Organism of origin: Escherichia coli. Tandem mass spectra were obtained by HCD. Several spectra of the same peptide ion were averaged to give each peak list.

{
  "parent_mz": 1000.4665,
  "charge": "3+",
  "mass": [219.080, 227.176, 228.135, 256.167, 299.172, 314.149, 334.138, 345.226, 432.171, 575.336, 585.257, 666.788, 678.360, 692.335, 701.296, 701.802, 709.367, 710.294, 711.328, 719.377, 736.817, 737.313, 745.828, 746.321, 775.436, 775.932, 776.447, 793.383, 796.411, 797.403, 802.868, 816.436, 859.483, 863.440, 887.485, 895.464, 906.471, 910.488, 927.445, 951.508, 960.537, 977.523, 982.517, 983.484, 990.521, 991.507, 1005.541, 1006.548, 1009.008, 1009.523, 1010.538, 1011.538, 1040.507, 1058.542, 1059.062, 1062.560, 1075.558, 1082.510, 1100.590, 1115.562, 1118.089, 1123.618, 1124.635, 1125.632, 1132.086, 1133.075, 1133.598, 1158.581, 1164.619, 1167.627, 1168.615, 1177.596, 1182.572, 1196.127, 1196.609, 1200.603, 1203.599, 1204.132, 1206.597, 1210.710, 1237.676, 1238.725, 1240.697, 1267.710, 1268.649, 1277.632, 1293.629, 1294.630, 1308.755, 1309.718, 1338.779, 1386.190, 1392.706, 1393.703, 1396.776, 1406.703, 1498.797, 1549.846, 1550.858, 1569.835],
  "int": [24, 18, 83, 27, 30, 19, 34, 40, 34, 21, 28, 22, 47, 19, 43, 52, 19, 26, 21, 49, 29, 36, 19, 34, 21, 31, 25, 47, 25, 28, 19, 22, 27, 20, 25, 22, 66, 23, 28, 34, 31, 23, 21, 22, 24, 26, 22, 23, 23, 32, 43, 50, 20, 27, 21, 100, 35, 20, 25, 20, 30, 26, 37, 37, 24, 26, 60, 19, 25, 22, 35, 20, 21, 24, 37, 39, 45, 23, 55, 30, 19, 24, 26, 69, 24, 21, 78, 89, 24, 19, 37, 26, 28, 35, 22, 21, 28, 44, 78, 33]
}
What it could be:
* NMWVYSVDNGPMAQSLMDTGQVTWLR: 0.90
Modified residues: none | Chemical formula: C131H199N35O40S3 | Share of listed intensity explained: 8% | Protein match: Ribosomal RNA large subunit methyltransferase M (rlmM, P0ADR6) | Protein positions: 233-258 | Species: Escherichia coli
Ion assignments: y4 = 575.336, y7 = 859.483, y8 = 960.537, y9 = 1075.558, y10 = 1206.597, y12 = 1406.703, b3 = 432.171, y9-NH3 = 1058.542